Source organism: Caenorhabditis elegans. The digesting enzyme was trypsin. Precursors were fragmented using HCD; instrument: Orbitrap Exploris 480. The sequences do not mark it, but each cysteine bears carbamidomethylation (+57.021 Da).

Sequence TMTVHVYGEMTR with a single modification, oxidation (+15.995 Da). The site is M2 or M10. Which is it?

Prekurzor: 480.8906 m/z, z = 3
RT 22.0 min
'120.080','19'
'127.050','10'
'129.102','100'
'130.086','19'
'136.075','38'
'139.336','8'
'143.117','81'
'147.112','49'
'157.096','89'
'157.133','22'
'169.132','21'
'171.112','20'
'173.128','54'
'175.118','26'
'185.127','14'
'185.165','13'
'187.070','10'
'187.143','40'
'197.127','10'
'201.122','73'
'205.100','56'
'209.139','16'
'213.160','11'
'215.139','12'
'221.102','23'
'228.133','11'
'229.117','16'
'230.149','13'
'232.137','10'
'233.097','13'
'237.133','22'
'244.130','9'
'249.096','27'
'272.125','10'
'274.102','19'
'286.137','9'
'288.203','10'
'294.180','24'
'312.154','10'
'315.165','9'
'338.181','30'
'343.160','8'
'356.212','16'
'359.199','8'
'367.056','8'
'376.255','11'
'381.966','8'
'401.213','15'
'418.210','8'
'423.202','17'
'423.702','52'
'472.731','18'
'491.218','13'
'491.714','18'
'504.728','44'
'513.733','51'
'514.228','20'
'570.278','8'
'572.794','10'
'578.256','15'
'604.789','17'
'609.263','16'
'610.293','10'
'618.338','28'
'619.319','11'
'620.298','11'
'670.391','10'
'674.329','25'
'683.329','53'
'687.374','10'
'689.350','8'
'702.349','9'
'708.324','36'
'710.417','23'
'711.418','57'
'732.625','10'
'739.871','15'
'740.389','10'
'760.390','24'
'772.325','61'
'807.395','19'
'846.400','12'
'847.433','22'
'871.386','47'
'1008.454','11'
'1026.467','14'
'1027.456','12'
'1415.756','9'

M10, not M2, is consistent with y8^2+ at 504.728, y6 at 772.325 and y7 at 871.386. The site of modification is M10; the peptide is TMTVHVYGEM(+15.99)TR.

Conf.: 99%
Explained peaks: 175.118 = y1, 423.202 = y3, 609.263 = y5, 772.325 = y6, 871.386 = y7, 1008.454 = y8, 504.728 = y8^2+, 604.789 = y10^2+, 233.097 = b2, 570.278 = b5, 708.324 = y6-64, 807.395 = y7-64, 472.731 = y8-64^2+, 205.100 = a2, 136.075 = immonium Y